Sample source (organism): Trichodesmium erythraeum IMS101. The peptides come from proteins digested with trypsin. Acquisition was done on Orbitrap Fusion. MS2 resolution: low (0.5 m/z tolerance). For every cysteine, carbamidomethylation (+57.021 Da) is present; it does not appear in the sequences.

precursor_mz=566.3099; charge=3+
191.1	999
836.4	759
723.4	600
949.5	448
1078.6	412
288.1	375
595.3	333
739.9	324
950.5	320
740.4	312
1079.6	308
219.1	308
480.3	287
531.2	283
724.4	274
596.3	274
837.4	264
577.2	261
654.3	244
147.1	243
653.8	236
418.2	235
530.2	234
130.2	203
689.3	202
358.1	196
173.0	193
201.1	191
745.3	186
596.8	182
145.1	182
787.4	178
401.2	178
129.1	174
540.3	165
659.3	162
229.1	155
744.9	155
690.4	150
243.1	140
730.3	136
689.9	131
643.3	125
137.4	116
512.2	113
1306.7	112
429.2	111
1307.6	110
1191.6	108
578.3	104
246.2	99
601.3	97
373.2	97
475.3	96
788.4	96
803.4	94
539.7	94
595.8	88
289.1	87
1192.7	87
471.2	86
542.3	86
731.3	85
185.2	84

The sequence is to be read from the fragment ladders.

A precursor at m/z 566.3099 with charge 3+ means a neutral mass of 1695.908 Da.

Beginning at water plus a proton (19.018), read the y ions from the C-terminus:
y1 147.1: +128.1 = K/Q
y2 246.2: +99.1 = V
y4 480.3: +234.1 = a gap (could be A + Y, or F + S, or H + P, or M(+15.99) + S, in either order)
y5 595.3: +115.0 = D
y6 723.4: +128.1 = K/Q
y7 836.4: +113.0 = L/I
y8 949.5: +113.1 = L/I
y9 1078.6: +129.1 = E
y10 1191.6: +113.0 = L/I
y11 1306.7: +115.1 = D
MH+ exceeds the last y ion by 390.2, corresponding to an unresolved gap

The steps fix <gap 390.2>DLELL(K/Q)D<gap 234.1>V(K/Q), where a mass stands for residues that they leave open. Each L may be isoleucine.

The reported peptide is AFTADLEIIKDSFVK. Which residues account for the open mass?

The gap of 390.2 is AFTA, calculated 390.190.
The gap of 234.1 is SF, calculated 234.100.
The whole peptide comes to 1695.908 Da, against 1695.908 measured.

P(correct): 0.99
Fragment matches:
y1-H2O 129.1
y1 147.1
a2 191.1
b2-H2O 201.1
b2 219.1
y2-NH3 229.1
y2 246.2
b4-H2O 373.2
y8++ 475.3
y4 480.3
y9++ 540.3
y5-H2O 577.2
y5-H2O isotope 578.3
y5 595.3
y10++ 596.8
b6-H2O 601.3
y11++ 654.3
y12++ 689.3
y6 723.4
y6 isotope 724.4
b7-H2O 730.3
y13++ 739.9
y7 836.4
y7 isotope 837.4
y8 949.5
y8 isotope 950.5
y9 1078.6
y9 isotope 1079.6
y10 1191.6
y10 isotope 1192.7
y11 1306.7
y11 isotope 1307.6